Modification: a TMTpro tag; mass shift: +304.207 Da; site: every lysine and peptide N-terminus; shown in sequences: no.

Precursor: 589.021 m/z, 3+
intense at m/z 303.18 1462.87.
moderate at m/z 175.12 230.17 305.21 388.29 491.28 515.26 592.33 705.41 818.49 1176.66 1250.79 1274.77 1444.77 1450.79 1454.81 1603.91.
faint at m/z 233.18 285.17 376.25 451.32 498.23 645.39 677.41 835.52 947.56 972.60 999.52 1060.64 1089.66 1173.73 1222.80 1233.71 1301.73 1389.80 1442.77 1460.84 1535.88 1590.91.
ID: ADTLLKPDQR
Est. probability: 0.99
Modifications: only the fixed ones; Calculated mass: 1764.0391 Da; Intensity explained: 73%; Bond coverage: 8 of 9; Precursor neutral mass: 1764.041 Da; Residues whose order the peaks leave open: P7-D8
Peak labels: [(175.12, "y1+"), (303.18, "y2+"), (515.26, "y4+"), (947.56, "y5+"), (1060.64, "y6+"), (1173.73, "y7+"), (1274.77, "y8+"), (1389.80, "y9+"), (376.25, "b1+"), (491.28, "b2+"), (592.33, "b3+"), (705.41, "b4+"), (818.49, "b5+"), (1250.79, "b6+"), (1462.87, "b8+"), (285.17, "y2-H2O+"), (498.23, "y4-NH3+"), (677.41, "a4+"), (1222.80, "a6+"), (645.39, "internal KPD"), (305.21, "cleaved tag")]

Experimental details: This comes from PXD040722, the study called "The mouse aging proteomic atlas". The analysed material came from Mus musculus. Experimental condition: strain: C57BL/6J; genotype: wild type; mixed in run: ages 6, 15, 24 and 30 months. enzyme=trypsin. Note that the instrument was Orbitrap Fusion Lumos.